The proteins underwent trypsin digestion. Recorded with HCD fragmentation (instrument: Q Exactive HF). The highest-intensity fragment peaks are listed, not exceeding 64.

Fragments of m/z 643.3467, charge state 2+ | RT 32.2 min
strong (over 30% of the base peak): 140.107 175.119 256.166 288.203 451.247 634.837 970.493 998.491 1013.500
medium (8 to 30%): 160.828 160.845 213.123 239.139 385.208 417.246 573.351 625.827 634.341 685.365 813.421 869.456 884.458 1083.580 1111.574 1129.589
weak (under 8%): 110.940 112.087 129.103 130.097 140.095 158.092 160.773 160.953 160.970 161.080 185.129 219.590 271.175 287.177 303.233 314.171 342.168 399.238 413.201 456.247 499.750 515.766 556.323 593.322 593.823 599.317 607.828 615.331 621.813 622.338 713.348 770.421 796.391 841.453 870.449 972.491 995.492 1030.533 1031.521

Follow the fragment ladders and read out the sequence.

Precursor: m/z 643.3467; charge: 2+; neutral mass: 1284.679 Da.

y-ion series, C-terminus onward, starting at 19.018 (water plus a proton):
y1 175.119: +156.101 = R
y2 288.203: +113.084 = L/I
y3 417.246: +129.043 = E
y4 573.351: +156.105 = R
y? 1030.533: +457.182 = a stretch of undetermined residues
Step from the final y ion to the whole peptide (MH+): 255.15 = a gap consistent with R + V

Series: b; read from: N-terminus; start: a proton (1.007):
b2 256.166: +255.159 = a gap consistent with R + V
b3 385.208: +129.042 = E
b4 456.247: +71.039 = A
b6 713.348: +257.101 = a gap consistent with A + W, or E + Q
b7 869.456: +156.108 = R
b8 998.491: +129.035 = E
b9 1111.574: +113.083 = L/I
Whole peptide (MH+, less water) minus the last b ion: 156.10 = R

Result: (255.159 Da)EA(257.101 Da)RELR, incomplete where a mass is shown. L is written for L/I.

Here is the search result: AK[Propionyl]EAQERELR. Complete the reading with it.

AK[Propionyl] weighs 255.158, for the gap of 255.159.
QE weighs 257.101, for the gap of 257.101.
The whole peptide comes to 1284.679 Da, against 1284.679 measured.

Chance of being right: 0.90
Peak labels: 175.119: y(1), 288.203: y(2), 417.246: y(3), 573.351: y(4), 451.247: y(7)(2+), 1030.533: y(8), 515.766: y(8)(2+), 607.828: y(9)(2+), 256.166: b(2), 385.208: b(3), 456.247: b(4), 713.348: b(6), 869.456: b(7), 998.491: b(8), 499.750: b(8)(2+), 1111.574: b(9), 158.092: y(1)-NH3, 271.175: y(2)-NH3, 399.238: y(3)-H2O, 556.323: y(4)-NH3, 685.365: y(5)-NH3, 813.421: y(6)-NH3, 884.458: y(7)-NH3, 1013.500: y(8)-NH3, 599.317: y(9)-NH3(2+), 239.139: b(2)-NH3, 841.453: a(7), 970.493: a(8), 1083.580: a(9), 634.341: prec-H2O(2+), 634.837: prec-NH3(2+), 314.171: K[Propionyl]E internal, 112.087: imm. R-NH3